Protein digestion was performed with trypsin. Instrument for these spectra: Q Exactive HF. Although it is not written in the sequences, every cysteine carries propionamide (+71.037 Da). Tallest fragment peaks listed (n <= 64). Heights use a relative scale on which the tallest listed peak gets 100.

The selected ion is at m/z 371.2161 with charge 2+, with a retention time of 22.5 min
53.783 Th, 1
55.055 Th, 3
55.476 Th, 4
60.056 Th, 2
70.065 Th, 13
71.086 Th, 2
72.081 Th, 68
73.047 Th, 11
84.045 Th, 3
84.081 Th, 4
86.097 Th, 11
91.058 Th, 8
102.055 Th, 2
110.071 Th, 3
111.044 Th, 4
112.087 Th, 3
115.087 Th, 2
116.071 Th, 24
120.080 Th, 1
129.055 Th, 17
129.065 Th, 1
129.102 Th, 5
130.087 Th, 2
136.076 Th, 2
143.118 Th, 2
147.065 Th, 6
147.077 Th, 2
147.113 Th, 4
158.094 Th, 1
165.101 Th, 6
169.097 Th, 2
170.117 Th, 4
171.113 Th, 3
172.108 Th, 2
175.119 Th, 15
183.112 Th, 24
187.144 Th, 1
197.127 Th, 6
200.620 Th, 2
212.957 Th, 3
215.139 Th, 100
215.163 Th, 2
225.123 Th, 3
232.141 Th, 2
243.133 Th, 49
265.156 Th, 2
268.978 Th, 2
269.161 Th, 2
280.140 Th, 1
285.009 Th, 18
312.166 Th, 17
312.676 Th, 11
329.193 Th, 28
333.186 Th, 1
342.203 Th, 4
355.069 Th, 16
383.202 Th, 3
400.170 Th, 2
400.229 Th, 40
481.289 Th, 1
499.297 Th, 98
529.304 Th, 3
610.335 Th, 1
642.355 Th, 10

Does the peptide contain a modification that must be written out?
Yes - methylation on E2.

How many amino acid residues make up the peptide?
The peptide is 7 residues long.

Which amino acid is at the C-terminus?
That is arginine (R).

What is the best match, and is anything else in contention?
{"VE(+14.02)VAPGR": "90%"}

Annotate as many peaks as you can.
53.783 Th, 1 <?>
55.055 Th, 3 <?>
55.476 Th, 4 <?>
60.056 Th, 2 <?>
70.065 Th, 13 <imm. P>
71.086 Th, 2 <?>
72.081 Th, 68 <imm. V>
73.047 Th, 11 <?>
84.045 Th, 3 <?>
84.081 Th, 4 <?>
86.097 Th, 11 <?>
91.058 Th, 8 <?>
102.055 Th, 2 <?>
110.071 Th, 3 <?>
111.044 Th, 4 <?>
112.087 Th, 3 <imm. R-NH3>
115.087 Th, 2 <?>
116.071 Th, 24 <?>
120.080 Th, 1 <?>
129.055 Th, 17 <?>
129.065 Th, 1 <?>
129.102 Th, 5 <?>
130.087 Th, 2 <?>
136.076 Th, 2 <?>
143.118 Th, 2 <VA-CO internal>
147.065 Th, 6 <?>
147.077 Th, 2 <?>
147.113 Th, 4 <?>
158.094 Th, 1 <y(1)-NH3>
165.101 Th, 6 <?>
169.097 Th, 2 <AP internal>
170.117 Th, 4 <?>
171.113 Th, 3 <VA internal>
172.108 Th, 2 <?>
175.119 Th, 15 <y(1)>
183.112 Th, 24 <?>
187.144 Th, 1 <?>
197.127 Th, 6 <?>
200.620 Th, 2 <y(4)^2>
212.957 Th, 3 <?>
215.139 Th, 100 <a(2)>
215.163 Th, 2 <?>
225.123 Th, 3 <b(2)-H2O>
232.141 Th, 2 <y(2)>
243.133 Th, 49 <b(2)>
265.156 Th, 2 <?>
268.978 Th, 2 <?>
269.161 Th, 2 <?>
280.140 Th, 1 <?>
285.009 Th, 18 <?>
312.166 Th, 17 <y(3)-NH3>
312.676 Th, 11 <y(6)-H2O^2>
329.193 Th, 28 <y(3)>
333.186 Th, 1 <?>
342.203 Th, 4 <b(3)>
355.069 Th, 16 <?>
383.202 Th, 3 <y(4)-NH3>
400.170 Th, 2 <?>
400.229 Th, 40 <y(4)>
481.289 Th, 1 <?>
499.297 Th, 98 <y(5)>
529.304 Th, 3 <?>
610.335 Th, 1 <?>
642.355 Th, 10 <y(6)>

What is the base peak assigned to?
The signal at m/z 215.139 corresponds to a(2), namely the first 2 residues (VE), charge 1+, minus CO.

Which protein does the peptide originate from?
N-acyl-aliphatic-L-amino acid amidohydrolase (ACY1, F6REA4), residues 52 to 58.

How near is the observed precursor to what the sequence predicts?
The m/z should be 371.2163 in theory, so the error is -0.6 ppm.